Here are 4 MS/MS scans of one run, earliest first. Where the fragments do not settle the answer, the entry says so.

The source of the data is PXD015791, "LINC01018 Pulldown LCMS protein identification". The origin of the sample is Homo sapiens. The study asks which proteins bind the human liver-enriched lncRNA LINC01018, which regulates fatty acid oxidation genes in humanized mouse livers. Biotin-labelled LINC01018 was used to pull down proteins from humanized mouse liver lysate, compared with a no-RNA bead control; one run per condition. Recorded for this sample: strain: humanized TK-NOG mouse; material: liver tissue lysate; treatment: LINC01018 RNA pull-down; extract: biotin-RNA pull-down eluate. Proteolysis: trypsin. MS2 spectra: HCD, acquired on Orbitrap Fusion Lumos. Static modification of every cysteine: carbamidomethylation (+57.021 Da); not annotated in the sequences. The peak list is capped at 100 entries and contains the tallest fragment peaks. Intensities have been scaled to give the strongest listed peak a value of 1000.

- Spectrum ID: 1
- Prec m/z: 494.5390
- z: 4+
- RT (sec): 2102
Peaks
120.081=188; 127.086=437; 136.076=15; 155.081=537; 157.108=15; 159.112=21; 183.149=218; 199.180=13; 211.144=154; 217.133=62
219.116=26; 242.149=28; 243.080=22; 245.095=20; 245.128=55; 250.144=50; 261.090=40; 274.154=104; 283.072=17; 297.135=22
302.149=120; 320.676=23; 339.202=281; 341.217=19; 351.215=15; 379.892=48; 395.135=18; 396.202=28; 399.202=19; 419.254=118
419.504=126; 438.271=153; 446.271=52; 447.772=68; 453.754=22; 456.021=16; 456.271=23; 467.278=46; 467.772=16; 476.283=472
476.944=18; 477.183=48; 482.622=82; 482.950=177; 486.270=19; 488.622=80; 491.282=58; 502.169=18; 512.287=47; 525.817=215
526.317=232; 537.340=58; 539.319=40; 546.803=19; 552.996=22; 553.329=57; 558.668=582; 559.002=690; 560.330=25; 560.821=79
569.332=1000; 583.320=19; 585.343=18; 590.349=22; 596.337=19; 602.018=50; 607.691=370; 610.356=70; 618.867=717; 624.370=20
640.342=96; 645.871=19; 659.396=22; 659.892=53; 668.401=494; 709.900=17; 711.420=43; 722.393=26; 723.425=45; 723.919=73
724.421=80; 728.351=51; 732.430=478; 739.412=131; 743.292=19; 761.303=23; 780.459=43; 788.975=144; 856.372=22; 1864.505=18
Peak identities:
y8++	447.77
y9++	476.28
y10++	525.82
y11++	569.33
y11+++	379.89
y12++	618.87
y13++	668.40
y14++	732.43
y14+++	488.62
y15++	788.98
y15+++	526.32
y16+++	558.67
y16++++	419.25
y17+++	607.69
y17++++	456.02
b2	155.08
b3	302.15
b4	399.20
b5	512.29
b6	640.34
b7	739.41
y1-H2O	157.11
y9-NH3++	467.77
y11-H2O++	560.33
y11-NH3++	560.82
y12-NH3++	610.36
y13-H2O++	659.40
y13-NH3++	659.89
y14-NH3++	723.92
y15-NH3++	780.46
b7-NH3	722.39
a2	127.09
a3	274.15
a7	711.42
int(PL-CO)	183.15
int(PL)	211.14
int(PF-CO)	217.13
int(LQ)	242.15
int(PF)	245.13
int(PLQ)	339.20
int(LQV)	341.22
int(PLQV)	438.27
int(FPLQ)	486.27
int(PLQVV)	537.34
int(PFPLQ)	583.32
int(PLQVVS)	624.37
F immonium	120.08
y16++++ M+1	419.50
y17++++ M+1	456.27
y16+++ M+1	559.00
y14-NH3++ M+1	724.42
Sequences that fit:
* GPFPLQVVSVGGPAR[Methyl]GR[Methyl]PR: 0.75
Precursor neutral mass: 1974.127 Da

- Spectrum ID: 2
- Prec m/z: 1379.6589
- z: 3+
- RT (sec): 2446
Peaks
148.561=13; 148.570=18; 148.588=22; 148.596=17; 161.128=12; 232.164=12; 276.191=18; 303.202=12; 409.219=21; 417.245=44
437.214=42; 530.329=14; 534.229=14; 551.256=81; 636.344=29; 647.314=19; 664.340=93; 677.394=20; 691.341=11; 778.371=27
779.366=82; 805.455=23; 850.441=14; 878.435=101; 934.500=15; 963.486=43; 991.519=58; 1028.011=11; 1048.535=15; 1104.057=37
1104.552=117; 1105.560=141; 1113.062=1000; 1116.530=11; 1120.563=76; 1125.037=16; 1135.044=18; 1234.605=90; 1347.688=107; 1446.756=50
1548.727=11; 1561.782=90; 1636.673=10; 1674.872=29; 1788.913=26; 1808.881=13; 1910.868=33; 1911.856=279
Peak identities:
b4	437.21
b5	551.26
b6	664.34
b7	779.37
b8	878.44
b9	991.52
b10	1120.56
b14	1548.73
b16	1808.88
b5-NH3	534.23
b6-NH3	647.31
a4	409.22
a6	636.34
a8	850.44
Sequences that fit:
* LGEHNIDVLEGNEQFINAAKIITHPNFNGNTLDNDIM[Oxidation]: 0.85
Precursor neutral mass: 4135.955 Da

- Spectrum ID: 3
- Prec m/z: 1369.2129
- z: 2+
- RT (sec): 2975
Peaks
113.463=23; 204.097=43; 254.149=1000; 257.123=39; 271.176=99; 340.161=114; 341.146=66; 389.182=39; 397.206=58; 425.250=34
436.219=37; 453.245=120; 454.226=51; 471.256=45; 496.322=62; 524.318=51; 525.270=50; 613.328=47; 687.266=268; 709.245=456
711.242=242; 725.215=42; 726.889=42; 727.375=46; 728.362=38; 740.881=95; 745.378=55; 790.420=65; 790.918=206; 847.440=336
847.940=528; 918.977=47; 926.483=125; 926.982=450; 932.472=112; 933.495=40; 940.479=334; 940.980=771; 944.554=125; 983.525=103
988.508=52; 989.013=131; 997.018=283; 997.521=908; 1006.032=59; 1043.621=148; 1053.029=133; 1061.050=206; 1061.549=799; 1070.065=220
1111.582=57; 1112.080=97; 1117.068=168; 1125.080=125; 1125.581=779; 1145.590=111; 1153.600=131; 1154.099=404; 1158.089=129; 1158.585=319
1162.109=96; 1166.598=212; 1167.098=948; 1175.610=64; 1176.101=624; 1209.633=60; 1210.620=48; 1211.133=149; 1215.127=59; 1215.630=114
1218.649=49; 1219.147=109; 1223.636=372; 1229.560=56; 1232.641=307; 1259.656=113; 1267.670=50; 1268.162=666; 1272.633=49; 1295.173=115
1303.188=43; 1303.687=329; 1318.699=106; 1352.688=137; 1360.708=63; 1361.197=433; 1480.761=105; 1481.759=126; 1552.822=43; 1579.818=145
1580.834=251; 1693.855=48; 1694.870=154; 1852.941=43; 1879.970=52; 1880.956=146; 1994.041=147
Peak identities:
y2	204.10
y7	745.38
y10	1158.59
b2	271.18
b4	425.25
b5	524.32
b8	944.55
b9	1043.62
b12	1480.76
b12++	740.88
b13	1579.82
b13++	790.42
b14	1693.86
b14++	847.44
b15	1879.97
b15++	940.48
b16++	997.02
b17++	1061.05
b18++	1125.08
b19++	1175.61
b21++	1267.67
b22++	1303.19
y3-H2O	257.12
y5-H2O	471.26
y7-H2O	727.38
y7-NH3	728.36
y22-NH3++	1303.69
b2-NH3	254.15
b16-NH3++	988.51
b19-H2O++	1166.60
b19-NH3++	1167.10
b20-NH3++	1223.64
a5	496.32
parent-NH3++	1360.71
b14++ M+1	847.94
b12 M+1	1481.76
b13 M+1	1580.83
Sequences that fit:
* NK[Dimethyl]PGVYTK[Dimethyl]VCNYVNWIQQTIAAN: 0.90
Precursor neutral mass: 2736.411 Da

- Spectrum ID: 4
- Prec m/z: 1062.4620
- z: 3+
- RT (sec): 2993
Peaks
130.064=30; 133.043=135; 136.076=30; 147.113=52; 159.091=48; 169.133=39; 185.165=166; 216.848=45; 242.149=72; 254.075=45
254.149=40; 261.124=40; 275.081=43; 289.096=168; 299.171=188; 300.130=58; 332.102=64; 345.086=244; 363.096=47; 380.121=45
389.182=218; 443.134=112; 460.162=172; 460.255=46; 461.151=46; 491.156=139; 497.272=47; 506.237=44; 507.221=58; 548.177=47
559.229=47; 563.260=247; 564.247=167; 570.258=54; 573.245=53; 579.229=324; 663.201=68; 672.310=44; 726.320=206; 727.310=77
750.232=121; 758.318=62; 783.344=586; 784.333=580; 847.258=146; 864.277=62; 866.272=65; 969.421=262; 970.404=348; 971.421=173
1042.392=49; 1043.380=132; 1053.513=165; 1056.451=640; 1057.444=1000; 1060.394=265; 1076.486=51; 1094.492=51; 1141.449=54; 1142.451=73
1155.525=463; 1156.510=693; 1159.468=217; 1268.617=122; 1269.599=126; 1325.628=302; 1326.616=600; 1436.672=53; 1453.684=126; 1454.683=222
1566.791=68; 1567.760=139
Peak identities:
y1	147.11
y4	506.24
y5	563.26
y6	726.32
y7	783.34
y8	969.42
y9	1056.45
y10	1155.53
y11	1268.62
y12	1325.63
y13	1453.68
b3	363.10
b4	491.16
b5	548.18
b6	663.20
b7	750.23
b9	864.28
b11	1060.39
b12	1159.47
y13-NH3	1436.67
b3-H2O	345.09
b9-NH3	847.26
b11-H2O	1042.39
b11-NH3	1043.38
b12-H2O	1141.45
b12-NH3	1142.45
int(QL)	242.15
int(GPV)	254.15
int(CQ)	289.10
int(GQL)	299.17
C(cam) immonium	133.04
Y immonium	136.08
W immonium	159.09
y13 M+1	1454.68
Sequences that fit:
* DSCQGDSGGPVVCN[Deamidated]GQLQGIVSWGYGCAQK: 0.45
* DSCQGDSGGPVVCNGQLQGIVSWGYGCAQ[Deamidated]K: 0.30
* DSCQGDSGGPVVCNGQLQ[Deamidated]GIVSWGYGCAQK: 0.15
The peaks do not settle the modification site.
Precursor neutral mass: 3184.364 Da